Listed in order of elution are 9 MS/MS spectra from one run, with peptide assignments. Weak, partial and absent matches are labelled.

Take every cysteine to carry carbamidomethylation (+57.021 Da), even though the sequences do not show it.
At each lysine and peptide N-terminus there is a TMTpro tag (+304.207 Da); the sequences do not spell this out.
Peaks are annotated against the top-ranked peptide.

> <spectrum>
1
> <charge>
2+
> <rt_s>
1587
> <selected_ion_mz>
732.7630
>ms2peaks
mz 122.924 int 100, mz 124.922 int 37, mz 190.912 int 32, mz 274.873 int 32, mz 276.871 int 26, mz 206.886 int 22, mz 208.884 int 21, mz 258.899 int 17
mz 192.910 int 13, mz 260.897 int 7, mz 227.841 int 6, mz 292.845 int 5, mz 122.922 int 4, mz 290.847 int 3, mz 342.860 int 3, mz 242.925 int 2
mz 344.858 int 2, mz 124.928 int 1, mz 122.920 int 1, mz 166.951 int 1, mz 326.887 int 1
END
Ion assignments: none made
Match: not identified

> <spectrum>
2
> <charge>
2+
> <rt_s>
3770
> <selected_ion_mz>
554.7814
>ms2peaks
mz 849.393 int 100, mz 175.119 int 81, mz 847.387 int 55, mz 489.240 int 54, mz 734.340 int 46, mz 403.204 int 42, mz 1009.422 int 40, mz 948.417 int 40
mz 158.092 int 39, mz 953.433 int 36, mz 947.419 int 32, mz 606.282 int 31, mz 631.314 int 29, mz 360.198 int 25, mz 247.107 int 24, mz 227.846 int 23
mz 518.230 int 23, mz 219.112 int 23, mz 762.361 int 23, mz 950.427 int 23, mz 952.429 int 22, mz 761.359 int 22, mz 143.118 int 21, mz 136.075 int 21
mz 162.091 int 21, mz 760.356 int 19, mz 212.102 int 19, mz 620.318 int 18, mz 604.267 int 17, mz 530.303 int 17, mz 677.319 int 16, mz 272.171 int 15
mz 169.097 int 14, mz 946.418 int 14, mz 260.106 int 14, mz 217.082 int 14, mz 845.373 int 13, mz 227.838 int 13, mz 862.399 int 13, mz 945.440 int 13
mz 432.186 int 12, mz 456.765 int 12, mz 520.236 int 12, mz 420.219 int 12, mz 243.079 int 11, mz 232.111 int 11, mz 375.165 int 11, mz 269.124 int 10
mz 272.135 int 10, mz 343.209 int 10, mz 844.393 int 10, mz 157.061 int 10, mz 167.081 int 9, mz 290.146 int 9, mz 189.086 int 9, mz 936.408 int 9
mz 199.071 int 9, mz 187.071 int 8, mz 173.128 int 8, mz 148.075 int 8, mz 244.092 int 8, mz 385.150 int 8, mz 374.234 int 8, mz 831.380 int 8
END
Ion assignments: {"175.119": "y1 +R", "360.198": "y4 +GGA", "489.240": "y5 +E", "604.267": "y6 +D", "620.318": "b3 +AED", "158.092": "y1-17"}
Match: AEDEGGAR
How sure: 65%
Alternatives: -

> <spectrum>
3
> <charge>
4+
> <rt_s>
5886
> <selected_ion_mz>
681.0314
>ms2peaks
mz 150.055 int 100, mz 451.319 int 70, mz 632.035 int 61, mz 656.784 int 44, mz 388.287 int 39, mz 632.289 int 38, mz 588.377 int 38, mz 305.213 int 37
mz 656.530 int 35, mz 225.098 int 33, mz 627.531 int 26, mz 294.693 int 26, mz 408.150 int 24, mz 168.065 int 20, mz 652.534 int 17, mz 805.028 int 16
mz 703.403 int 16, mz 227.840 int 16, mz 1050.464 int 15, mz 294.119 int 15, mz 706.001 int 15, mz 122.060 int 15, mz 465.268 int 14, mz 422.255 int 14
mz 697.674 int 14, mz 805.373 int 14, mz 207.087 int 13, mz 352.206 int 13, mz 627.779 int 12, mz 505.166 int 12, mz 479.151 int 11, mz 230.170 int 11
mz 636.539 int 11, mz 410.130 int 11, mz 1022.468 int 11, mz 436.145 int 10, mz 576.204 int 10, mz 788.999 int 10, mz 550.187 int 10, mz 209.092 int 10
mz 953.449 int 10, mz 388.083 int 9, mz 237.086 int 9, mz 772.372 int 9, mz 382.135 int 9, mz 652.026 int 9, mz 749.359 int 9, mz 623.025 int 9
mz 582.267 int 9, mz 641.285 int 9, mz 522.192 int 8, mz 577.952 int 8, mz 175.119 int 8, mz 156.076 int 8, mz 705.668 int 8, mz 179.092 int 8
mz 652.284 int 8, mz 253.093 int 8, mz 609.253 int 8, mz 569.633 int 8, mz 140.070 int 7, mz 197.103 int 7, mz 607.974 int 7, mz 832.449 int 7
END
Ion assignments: none made
Match: unassigned

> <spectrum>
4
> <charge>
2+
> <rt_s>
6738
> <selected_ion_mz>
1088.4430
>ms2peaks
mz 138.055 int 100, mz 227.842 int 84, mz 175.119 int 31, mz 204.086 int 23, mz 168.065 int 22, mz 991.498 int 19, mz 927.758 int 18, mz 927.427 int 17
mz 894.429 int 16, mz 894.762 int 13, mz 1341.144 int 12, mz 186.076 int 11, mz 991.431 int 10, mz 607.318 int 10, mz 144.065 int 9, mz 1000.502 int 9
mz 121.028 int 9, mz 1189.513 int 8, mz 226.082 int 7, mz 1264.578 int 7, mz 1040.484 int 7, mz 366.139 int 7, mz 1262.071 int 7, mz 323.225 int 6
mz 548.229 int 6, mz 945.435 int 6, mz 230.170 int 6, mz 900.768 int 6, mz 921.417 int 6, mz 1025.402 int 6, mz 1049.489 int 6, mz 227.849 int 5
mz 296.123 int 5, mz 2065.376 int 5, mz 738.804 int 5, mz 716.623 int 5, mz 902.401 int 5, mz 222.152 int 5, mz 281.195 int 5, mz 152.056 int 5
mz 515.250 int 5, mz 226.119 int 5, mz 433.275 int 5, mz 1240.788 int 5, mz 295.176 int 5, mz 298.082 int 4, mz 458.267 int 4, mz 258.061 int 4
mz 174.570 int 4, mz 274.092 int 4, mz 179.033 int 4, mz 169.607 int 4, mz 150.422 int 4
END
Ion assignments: none made
Match: unassigned

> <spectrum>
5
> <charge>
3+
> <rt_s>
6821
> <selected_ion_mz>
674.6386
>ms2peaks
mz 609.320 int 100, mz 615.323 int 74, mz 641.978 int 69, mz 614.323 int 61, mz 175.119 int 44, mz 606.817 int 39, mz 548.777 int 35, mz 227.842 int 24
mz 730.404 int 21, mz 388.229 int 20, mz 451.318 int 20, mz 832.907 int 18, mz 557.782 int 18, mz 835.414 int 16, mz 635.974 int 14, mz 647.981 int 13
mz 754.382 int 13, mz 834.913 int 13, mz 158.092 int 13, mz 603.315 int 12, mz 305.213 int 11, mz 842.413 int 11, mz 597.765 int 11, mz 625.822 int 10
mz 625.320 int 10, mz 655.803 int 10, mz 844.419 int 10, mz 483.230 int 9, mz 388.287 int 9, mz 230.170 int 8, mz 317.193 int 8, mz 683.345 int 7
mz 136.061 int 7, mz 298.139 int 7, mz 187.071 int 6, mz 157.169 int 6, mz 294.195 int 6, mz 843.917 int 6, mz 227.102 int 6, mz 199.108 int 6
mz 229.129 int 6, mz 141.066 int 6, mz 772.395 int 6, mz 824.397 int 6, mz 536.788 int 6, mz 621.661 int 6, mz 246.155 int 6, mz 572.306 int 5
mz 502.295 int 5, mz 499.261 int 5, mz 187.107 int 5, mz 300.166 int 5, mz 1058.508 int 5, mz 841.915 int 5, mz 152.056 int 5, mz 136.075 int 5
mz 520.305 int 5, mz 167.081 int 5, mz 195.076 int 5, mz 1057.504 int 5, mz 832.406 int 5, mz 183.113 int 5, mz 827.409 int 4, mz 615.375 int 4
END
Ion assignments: {"175.119": "y1 +R", "246.155": "y2 +A", "317.193": "y3 +A", "388.229": "y4 +A", "614.323": "y6 +PE", "597.765": "y11^2+", "158.092": "y1-17", "229.129": "y2-17", "300.166": "y3-17", "499.261": "y5-18", "683.345": "y7-98", "754.382": "y8-98", "548.777": "y11-98^2+", "502.295": "b3-98", "615.375": "b4-98", "730.404": "b5-98", "536.788": "b8-98^2+", "572.306": "b9-98^2+", "655.803": "b10-98^2+", "641.978": "precursor-98^3+", "298.139": "int. PEA", "305.213": "intact tag"}
Match: GAS[Phospho]LDGERAS[Phospho]PEAAAR
How sure: 99%
Alternatives: -
Error: -0.1 ppm; Share of listed intensity explained: 40%; Cleavages seen: 6 of 15; Order taken from the database: G1-D5, G6-S10, P11-E12

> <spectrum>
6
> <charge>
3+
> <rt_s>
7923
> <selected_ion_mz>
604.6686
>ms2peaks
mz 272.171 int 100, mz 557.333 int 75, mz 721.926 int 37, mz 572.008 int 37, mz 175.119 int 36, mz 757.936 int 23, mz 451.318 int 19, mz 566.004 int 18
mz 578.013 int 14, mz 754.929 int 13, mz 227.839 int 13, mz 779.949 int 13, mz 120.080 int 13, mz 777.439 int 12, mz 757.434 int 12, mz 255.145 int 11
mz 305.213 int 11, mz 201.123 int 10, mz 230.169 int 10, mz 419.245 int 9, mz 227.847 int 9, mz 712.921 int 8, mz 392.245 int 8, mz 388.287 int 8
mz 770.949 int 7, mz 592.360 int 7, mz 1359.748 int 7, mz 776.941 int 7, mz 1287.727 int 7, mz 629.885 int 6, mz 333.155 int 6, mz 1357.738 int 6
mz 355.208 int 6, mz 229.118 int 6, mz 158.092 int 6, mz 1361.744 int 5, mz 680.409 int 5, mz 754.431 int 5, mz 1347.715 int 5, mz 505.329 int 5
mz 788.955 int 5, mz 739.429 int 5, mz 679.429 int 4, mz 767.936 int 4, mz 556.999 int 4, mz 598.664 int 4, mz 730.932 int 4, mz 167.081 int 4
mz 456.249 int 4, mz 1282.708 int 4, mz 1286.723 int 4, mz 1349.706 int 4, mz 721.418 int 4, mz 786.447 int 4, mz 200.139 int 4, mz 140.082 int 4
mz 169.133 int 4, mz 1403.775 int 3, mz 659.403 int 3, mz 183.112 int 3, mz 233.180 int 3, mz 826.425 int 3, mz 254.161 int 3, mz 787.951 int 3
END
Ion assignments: {"175.119": "y1 +R", "272.171": "y2 +P", "392.245": "b1 +S", "505.329": "b2 +L", "592.360": "b3 +S", "739.429": "b4 +F", "629.885": "b6^2+ +SK", "680.409": "b7^2+ +T", "158.092": "y1-17", "254.161": "y2-18", "255.145": "y2-17", "355.208": "y3-98", "721.418": "b4-18", "721.926": "b8-98^2+", "572.008": "precursor-98^3+", "598.664": "precursor-18^3+", "183.112": "int. LS-18", "201.123": "int. LS", "120.080": "immonium F", "305.213": "intact tag"}
Match: SLSFSKTT[Phospho]PR
How sure: 99%
Alternatives: -
Error: +0.0 ppm; Share of listed intensity explained: 45%; Cleavages seen: 8 of 9; Order taken from the database: S5-K6

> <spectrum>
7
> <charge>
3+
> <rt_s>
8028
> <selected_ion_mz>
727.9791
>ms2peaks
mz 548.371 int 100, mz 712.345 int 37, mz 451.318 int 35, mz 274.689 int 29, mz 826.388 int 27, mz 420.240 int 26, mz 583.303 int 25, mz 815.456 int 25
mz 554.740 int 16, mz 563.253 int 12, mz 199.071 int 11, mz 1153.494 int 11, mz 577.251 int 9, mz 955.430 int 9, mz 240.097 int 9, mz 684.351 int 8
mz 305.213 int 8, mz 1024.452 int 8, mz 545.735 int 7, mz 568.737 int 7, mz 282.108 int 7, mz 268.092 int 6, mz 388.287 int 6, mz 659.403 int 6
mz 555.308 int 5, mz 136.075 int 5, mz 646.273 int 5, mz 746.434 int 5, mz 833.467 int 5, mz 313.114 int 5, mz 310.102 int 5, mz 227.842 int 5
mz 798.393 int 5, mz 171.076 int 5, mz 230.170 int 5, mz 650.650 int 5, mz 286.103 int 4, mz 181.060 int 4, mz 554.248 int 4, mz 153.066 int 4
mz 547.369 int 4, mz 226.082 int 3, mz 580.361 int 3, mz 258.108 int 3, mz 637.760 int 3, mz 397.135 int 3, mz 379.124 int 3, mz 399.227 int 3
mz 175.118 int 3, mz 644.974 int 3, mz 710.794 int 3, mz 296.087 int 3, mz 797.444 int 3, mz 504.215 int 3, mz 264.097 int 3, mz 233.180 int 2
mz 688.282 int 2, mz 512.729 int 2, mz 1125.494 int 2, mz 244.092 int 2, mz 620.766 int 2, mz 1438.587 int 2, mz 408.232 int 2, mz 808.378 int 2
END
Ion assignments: {"451.318": "y1 +K", "548.371": "y2 +P", "274.689": "y2^2+", "420.240": "b1 +D", "583.303": "b2 +Y", "712.345": "b3 +E", "826.388": "b4 +N", "955.430": "b5 +E", "659.403": "y3-18", "746.434": "y4-98", "833.467": "y5-98", "808.378": "b4-18", "1024.452": "b6-98", "1153.494": "b7-98", "555.308": "a2", "684.351": "a3", "798.393": "a4", "226.082": "int. EN-18", "244.092": "int. EN", "136.075": "immonium Y", "305.213": "intact tag"}
Match: DYENES[Phospho]ESS[Phospho]EPK
How sure: 90%
Alternatives: DYENES[Phospho]ES[Phospho]SEPK (prob. 5%)
Positional isomers that this scan does not fully resolve.
Error: +4.8 ppm; Share of listed intensity explained: 62%; Cleavages seen: 7 of 11; Order taken from the database: S6-E10

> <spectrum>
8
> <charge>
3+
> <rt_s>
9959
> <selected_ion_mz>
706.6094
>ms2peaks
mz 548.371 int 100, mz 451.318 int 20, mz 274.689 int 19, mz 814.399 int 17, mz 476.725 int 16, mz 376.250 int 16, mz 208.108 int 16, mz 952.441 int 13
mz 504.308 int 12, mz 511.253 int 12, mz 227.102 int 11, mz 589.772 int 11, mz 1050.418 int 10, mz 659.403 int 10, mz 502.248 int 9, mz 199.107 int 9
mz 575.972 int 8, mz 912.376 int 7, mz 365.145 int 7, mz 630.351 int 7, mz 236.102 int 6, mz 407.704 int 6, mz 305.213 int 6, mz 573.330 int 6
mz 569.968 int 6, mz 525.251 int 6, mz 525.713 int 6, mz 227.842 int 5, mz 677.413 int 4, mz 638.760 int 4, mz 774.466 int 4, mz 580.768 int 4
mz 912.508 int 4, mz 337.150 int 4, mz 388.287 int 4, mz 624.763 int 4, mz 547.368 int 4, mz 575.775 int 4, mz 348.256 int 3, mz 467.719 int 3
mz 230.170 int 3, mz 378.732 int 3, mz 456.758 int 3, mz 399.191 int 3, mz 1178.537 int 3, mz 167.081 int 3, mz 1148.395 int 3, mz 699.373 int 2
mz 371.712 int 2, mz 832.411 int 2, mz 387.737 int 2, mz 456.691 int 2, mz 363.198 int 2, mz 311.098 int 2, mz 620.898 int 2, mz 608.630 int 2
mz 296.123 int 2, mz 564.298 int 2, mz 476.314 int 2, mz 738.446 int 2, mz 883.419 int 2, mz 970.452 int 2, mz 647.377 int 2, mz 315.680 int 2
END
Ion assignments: none made
Match: unknown

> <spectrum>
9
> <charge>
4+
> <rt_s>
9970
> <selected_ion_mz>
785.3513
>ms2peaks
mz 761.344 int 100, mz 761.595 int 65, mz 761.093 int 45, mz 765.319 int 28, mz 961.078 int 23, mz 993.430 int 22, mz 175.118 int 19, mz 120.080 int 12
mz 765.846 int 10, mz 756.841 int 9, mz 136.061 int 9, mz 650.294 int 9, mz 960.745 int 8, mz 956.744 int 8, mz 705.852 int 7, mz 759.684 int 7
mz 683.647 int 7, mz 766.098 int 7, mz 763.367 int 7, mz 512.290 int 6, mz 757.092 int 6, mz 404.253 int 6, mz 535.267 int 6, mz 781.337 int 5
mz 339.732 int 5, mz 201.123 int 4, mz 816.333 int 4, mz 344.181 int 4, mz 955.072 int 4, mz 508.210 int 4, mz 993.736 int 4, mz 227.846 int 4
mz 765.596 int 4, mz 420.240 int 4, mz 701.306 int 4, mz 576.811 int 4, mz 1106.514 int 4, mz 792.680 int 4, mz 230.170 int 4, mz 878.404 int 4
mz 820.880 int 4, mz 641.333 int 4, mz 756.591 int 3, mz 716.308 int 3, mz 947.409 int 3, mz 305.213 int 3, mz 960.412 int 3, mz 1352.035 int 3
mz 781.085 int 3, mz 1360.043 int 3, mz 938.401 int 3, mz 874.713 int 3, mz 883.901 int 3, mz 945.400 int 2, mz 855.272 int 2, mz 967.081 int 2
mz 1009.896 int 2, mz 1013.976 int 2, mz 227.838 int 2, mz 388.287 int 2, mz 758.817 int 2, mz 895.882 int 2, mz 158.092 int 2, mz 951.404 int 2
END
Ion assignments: none made
Match: not identified

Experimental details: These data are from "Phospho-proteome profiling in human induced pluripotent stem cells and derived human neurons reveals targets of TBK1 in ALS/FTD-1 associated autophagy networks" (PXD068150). Taxon: Homo sapiens. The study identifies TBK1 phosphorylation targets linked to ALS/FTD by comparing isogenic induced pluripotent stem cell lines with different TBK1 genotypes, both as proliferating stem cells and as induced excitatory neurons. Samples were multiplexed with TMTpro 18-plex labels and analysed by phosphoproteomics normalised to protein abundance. Sample conditions: method: TMTpro 18-plex, Orbitrap HCD MS2. Proteolytic enzyme: trypsin. Fragmentation was done with HCD.